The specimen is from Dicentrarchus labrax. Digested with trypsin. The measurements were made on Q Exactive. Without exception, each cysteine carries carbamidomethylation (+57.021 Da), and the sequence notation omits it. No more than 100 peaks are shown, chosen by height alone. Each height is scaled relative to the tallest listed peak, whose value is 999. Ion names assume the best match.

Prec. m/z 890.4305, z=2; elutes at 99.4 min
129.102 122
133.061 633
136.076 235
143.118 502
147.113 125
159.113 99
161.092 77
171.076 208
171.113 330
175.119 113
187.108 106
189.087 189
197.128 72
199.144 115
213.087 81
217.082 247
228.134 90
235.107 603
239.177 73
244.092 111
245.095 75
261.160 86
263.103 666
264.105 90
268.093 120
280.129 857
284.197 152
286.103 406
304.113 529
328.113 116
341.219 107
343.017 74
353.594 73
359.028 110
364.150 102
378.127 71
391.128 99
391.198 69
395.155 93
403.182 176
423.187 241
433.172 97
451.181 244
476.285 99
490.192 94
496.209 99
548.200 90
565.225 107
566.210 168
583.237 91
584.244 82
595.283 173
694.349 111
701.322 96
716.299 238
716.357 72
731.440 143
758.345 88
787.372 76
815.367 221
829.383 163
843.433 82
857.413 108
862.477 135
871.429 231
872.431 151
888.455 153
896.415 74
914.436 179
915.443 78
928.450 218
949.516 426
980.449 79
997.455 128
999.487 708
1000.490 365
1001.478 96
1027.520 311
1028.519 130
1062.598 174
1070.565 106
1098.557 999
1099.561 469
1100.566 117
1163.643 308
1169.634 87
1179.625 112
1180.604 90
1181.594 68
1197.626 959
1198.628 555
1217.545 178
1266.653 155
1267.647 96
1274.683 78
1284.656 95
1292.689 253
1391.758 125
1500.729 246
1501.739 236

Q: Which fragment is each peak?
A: 133.061 = y1+; 280.129 = y2+; 395.155 = y3+; 583.237 = y5+; 171.113 = b2+; 284.197 = b3+; 341.219 = b4+; 871.429 = b8+; 999.487 = b9+; 1098.557 = b10+; 1197.626 = b11+; 1284.656 = b12+; 1500.729 = b14+; 263.103 = y2-NH3+; 378.127 = y3-NH3+; 565.225 = y5-H2O+; 566.210 = y5-NH3+; 716.357 = b7-H2O+; 1179.625 = b11-H2O+; 1180.604 = b11-NH3+; 1266.653 = b12-H2O+; 143.118 = a2+; 843.433 = a8+; 1070.565 = a10+; 1169.634 = a11+; 159.113 = int(VS-CO); 161.092 = int(ST-CO); 171.076 = int(ST-H2O); 187.108 = int(VS); 189.087 = int(ST); 199.144 = int(VV); 217.082 = int(TD); 228.134 = int(QV); 286.103 = int(STD-H2O); 304.113 = int(STD); 364.150 = int(TDF); 403.182 = int(VSTD); 451.181 = int(GYTE); 136.076 = imm. Y; 264.105 = y2-NH3+ isotope; 872.431 = b8+ isotope; 1000.490 = b9+ isotope; 1099.561 = b10+ isotope; 1100.566 = b10+ 2nd isotope; 1198.628 = b11+ isotope; 1267.647 = b12-H2O+ isotope; 1501.739 = b14+ isotope

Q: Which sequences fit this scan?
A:
1. GILGYTEHQVVSTDFN (confident)

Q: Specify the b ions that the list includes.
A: b2, b3, b4, b8, b9, b10, b11, b12 and b14.

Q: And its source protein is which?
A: Glyceraldehyde-3-phosphate dehydrogenase (A0A8C4DCF7), residues 301 to 316; it is shared, with other genes numbering 10.

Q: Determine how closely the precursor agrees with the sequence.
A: Theoretical m/z = 890.4310, thus error = -0.6 ppm.